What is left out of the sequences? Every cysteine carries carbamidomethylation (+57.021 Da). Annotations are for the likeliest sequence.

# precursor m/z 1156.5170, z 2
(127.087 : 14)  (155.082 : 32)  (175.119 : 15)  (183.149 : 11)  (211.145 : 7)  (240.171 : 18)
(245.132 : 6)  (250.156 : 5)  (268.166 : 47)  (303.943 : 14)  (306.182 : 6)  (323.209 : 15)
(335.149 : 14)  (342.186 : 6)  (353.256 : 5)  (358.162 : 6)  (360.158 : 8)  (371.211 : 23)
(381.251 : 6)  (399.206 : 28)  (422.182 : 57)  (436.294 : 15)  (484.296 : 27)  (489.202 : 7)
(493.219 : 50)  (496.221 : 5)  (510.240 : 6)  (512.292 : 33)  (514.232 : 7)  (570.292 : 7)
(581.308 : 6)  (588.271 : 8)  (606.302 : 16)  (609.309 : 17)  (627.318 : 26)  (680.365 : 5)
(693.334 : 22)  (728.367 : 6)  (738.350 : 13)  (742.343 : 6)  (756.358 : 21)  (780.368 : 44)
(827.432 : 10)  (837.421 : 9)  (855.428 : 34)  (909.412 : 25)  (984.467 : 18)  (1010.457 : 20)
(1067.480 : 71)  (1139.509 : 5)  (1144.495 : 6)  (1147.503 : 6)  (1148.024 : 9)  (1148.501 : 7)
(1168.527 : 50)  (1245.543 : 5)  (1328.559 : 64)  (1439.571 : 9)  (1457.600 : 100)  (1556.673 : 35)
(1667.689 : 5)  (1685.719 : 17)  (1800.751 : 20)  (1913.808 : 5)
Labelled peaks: [(175.119, "y1"), (335.149, "y2"), (422.182, "y3"), (493.219, "y4"), (606.302, "y5"), (693.334, "y6"), (780.368, "y7"), (909.412, "y8"), (1010.457, "y9"), (1067.480, "y10"), (1168.527, "y11"), (1328.559, "y12"), (1457.600, "y13"), (1556.673, "y14"), (1685.719, "y15"), (1800.751, "y16"), (1913.808, "y17"), (155.082, "b2"), (268.166, "b3"), (399.206, "b4"), (512.292, "b5"), (627.318, "b6"), (756.358, "b7"), (855.428, "b8"), (984.467, "b9"), (1144.495, "b10"), (1245.543, "b11"), (1667.689, "y15-H2O"), (250.156, "b3-H2O"), (609.309, "b6-H2O"), (738.350, "b7-H2O"), (837.421, "b8-H2O"), (127.087, "a2"), (240.171, "a3"), (371.211, "a4"), (484.296, "a5"), (728.367, "a7"), (827.432, "a8"), (1147.503, "p-H2O++"), (183.149, "int(PI-CO)"), (211.145, "int(PI)"), (245.132, "int(IM)"), (342.186, "int(PIM)"), (358.162, "int(LDE)"), (360.158, "int(MLD)"), (489.202, "int(MLDE)"), (570.292, "int(PIMLD)")]
Hits:
1. GPIMLDEVECTGTESSLASCR (confident)
Monoisotopic mass: 2311.0130 Da; Mass error: +2.8 ppm; Explained intensity: 89%; Protein: Galectin-3-binding protein (Lgals3bp, Q07797); Location: 84-104; Taxon: Mus musculus; Observed mass: 2311.019 Da; Residues whose order the peaks leave open: G1-P2

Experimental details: The sample analysed here came from Mus musculus. Recorded for this sample: genotype: wild type; health: healthy. Enzyme used for proteolysis: trypsin. Note that the data were acquired on Q Exactive HF-X with HCD fragmentation.